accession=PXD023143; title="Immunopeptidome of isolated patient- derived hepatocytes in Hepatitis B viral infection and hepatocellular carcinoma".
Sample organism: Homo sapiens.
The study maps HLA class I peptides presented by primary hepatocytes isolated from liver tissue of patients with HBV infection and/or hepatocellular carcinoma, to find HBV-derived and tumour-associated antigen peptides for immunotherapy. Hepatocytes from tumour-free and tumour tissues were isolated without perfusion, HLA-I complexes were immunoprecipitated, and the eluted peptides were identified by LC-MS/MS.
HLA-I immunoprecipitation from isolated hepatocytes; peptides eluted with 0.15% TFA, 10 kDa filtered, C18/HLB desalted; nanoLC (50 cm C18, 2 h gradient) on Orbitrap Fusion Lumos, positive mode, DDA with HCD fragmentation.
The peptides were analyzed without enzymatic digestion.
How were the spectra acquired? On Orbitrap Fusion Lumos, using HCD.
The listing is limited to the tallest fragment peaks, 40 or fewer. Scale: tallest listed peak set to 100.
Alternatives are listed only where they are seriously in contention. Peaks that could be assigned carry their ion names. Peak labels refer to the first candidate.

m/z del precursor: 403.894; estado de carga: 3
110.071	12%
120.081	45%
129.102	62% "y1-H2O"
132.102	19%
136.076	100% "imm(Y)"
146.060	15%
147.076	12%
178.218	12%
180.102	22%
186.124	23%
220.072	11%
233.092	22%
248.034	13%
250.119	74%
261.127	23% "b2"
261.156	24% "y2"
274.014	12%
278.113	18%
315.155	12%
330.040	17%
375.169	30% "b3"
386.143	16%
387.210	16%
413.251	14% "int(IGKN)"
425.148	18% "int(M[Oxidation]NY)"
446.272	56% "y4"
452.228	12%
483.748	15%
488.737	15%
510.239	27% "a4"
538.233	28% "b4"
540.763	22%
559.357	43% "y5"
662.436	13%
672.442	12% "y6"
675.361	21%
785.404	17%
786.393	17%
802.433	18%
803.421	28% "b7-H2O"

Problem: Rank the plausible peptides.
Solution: IM[Oxidation]NYIIGKNK - 99%

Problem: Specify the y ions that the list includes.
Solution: y2, y4, y5 and y6.

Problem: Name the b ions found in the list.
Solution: b2, b3 and b4.

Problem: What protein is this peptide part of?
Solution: PAT complex subunit CCDC47 (CCDC47, Q96A33), residues 150 to 159.

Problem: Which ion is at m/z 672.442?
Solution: m/z 672.442 is due to y6, that is, the last 6 residues (IIGKNK), charge 1+.